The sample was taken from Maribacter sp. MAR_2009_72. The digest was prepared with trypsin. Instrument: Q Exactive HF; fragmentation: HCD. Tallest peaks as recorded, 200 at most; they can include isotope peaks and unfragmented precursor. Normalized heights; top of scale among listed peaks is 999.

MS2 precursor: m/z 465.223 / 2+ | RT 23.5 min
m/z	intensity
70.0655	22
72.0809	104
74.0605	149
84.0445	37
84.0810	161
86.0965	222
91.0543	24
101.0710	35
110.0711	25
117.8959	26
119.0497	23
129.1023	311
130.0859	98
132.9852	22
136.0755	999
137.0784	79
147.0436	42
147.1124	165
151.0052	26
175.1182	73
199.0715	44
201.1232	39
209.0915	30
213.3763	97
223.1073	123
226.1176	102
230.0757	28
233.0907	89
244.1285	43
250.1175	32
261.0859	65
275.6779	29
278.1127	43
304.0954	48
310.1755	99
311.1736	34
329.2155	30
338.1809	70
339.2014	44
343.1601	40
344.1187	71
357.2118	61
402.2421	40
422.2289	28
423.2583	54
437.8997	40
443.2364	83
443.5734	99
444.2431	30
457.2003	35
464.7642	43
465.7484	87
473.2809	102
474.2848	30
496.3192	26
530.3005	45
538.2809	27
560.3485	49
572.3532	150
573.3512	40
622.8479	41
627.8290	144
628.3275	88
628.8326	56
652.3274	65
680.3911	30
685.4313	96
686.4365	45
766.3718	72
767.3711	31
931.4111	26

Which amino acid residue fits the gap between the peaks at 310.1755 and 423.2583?
The two peaks differ by 113.0828; this matches leucine or isoleucine (L/I), residue mass 113.0841.

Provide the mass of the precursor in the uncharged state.
Applying (m/z − 1.00728) × 2 yields 928.431 Da.

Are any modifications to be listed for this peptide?
No, there is none to report.

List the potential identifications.
#1 YNNDIYK, probability 99%

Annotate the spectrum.
136.0755 imm. Y, 129.1023 y1-H2O, 86.0965 imm. L/I, 147.1124 y1, 84.0810 imm. K-NH3, 310.1755 y2, 130.0859 y1-NH3, 137.0784 imm. Y isotope, 766.3718 y6, 344.1187 int NND, 261.0859 b2-NH3, 652.3274 y5, 423.2583 y3, 278.1127 b2, 343.1601 int NDI, 457.2003 int NNDI, 250.1175 a2, 767.3711 y6 isotope, 538.2809 y4
Probably co-isolated: DKLVGIQR, charge 2, m/z 464.78; its peaks: 175.1182 y1, 244.1285 b2, 357.2118 b3, 473.2809 y4, 572.3532 y5, 685.4313 y6